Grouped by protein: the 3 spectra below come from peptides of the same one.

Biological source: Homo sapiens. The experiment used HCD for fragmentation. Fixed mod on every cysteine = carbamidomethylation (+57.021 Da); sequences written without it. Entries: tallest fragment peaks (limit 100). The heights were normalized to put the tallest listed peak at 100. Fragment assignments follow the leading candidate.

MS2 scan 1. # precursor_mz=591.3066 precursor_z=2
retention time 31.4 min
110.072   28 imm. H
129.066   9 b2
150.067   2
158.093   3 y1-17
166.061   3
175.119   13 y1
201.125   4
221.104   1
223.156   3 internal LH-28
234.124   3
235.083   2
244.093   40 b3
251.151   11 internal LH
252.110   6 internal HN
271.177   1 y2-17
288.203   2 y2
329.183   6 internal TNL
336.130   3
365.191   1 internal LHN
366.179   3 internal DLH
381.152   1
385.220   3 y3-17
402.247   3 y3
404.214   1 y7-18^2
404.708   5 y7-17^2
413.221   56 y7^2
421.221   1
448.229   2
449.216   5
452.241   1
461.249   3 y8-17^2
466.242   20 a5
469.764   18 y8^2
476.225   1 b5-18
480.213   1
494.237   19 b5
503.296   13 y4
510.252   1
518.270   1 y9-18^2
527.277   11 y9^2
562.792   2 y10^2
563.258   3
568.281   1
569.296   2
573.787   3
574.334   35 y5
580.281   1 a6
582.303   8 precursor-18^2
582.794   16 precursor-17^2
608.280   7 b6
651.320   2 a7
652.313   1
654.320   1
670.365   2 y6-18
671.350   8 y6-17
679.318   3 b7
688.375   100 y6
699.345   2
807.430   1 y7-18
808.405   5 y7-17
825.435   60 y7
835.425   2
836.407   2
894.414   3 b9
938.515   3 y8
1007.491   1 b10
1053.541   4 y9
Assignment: GADLHNATNLR, probability 0.99

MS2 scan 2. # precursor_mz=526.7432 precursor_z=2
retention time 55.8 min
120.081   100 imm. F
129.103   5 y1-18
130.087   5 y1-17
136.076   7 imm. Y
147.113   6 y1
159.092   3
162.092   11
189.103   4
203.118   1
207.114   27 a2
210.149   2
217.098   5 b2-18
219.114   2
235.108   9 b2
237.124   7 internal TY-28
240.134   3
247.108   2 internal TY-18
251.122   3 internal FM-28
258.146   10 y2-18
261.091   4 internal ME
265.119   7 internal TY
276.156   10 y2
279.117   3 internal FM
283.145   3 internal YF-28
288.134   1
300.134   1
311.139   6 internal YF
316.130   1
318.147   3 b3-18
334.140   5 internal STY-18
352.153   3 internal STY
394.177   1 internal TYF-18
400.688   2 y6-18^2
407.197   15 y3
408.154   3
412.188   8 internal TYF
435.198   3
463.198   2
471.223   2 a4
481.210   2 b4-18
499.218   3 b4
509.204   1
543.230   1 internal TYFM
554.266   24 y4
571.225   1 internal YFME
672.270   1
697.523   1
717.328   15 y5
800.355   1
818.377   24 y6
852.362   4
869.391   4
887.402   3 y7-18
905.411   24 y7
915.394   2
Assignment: FSTYFMEK, probability 0.99

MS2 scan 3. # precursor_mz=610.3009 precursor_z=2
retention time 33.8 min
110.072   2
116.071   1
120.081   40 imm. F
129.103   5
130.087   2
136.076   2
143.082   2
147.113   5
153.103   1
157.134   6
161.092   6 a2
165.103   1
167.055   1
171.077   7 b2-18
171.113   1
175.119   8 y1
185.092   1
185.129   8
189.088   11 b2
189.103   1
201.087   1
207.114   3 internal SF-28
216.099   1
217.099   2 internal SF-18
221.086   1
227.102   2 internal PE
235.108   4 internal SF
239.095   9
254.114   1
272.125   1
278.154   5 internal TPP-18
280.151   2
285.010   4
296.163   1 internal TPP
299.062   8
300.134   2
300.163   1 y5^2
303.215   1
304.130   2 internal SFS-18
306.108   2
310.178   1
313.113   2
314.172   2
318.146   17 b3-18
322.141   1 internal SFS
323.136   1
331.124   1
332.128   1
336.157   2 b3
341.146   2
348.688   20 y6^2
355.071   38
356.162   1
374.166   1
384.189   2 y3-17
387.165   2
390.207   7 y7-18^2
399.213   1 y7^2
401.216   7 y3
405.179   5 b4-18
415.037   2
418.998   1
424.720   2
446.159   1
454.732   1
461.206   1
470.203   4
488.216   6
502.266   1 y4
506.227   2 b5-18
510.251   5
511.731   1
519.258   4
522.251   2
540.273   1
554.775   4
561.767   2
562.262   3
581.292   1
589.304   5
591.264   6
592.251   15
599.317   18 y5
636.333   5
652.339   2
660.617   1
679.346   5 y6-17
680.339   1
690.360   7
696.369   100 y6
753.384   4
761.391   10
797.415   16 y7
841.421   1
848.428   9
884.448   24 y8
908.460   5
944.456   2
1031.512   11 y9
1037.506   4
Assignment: TSFSTPPTPER, probability 0.99

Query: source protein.
Uncharacterized protein KIAA0930 (KIAA0930, Q6ICG6).

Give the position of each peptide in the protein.
FSTYFMEK (36-43), TSFSTPPTPER (286-296), GADLHNATNLR (338-348).

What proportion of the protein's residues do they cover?
Of 404 residues, they cover 30 (7%).